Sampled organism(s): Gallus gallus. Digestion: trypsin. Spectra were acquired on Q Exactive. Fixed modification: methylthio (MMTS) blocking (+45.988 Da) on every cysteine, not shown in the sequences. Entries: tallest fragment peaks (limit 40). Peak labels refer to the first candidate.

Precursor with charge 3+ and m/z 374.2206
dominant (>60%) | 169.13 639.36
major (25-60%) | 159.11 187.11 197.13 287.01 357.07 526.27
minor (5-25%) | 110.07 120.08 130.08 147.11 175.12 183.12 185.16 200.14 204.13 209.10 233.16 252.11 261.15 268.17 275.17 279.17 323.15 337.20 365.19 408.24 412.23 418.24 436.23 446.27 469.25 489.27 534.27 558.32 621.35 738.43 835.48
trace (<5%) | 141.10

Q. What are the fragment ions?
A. 147.11 (y1) | 204.13 (y2) | 275.17 (y3) | 412.23 (y4) | 469.25 (y5) | 526.27 (y6) | 639.36 (y7) | 738.43 (y8) | 835.48 (y9) | 418.24 (y9^2+) | 279.17 (y9^3+) | 187.11 (b2) | 268.17 (b3-18) | 159.11 (a2) | 197.13 (internal-VP) | 209.10 (internal-HA) | 252.11 (internal-GGH) | 323.15 (internal-GGHA) | 110.07 (imm(H))

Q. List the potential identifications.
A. VSVPVIGGHAGK (prob. 99%)